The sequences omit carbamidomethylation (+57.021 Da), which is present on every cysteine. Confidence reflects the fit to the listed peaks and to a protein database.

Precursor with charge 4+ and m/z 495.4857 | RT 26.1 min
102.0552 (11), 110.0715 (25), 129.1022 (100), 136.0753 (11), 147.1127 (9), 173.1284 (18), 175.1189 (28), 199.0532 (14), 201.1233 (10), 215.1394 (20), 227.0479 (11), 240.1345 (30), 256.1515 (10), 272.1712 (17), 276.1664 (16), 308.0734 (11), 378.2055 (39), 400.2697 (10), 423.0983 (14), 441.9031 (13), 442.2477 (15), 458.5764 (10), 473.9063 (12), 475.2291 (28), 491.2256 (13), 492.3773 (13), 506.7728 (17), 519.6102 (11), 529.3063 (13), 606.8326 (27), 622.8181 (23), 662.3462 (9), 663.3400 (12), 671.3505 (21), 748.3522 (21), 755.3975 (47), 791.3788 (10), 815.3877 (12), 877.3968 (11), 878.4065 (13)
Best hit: CM[Oxidation]DSKETVEKPEEKPR
Est. probability: 99%
Elemental formula: C80H135N23O31S2
Matched intensity: 41%
Bond coverage: 11 of 15
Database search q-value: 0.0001
Source protein: Protein PRRC2C (Prrc2c, Q3TLH4)
Precursor neutral mass: 1977.914 Da
Order not fixed by the main ion series: C1-M2, S4-K5, T7-V8, P11-E12
Peak assignments:
* 755.3975 = y6
* 378.2055 = y6^2
* 175.1189 = y1
* 606.8326 = y10^2
* 671.3505 = y11^2
* 506.7728 = y8^2
* 272.1712 = y2
* 442.2477 = y7^2
* 423.0983 = b3
* 491.2256 = p-NH3^4
* 529.3063 = y4
* 519.6102 = y13^3
* 308.0734 = b2
* 102.0552 = imm(E)
* 256.1515 = y4-H2O^2
* 400.2697 = y3
* 662.3462 = y11-H2O^2

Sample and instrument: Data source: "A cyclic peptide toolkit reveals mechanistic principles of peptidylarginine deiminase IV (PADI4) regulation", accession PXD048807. The sample under study is from Mus musculus. The sample: strain: E14 mouse embryonic stem cells; material: cell lysate; genotype: stable expression of human PADI4; extract: cyclic peptide pull-down. Proteins were proteolysed with trypsin. The peptide ions were fragmented by HCD; the mass spectrometer was Q Exactive.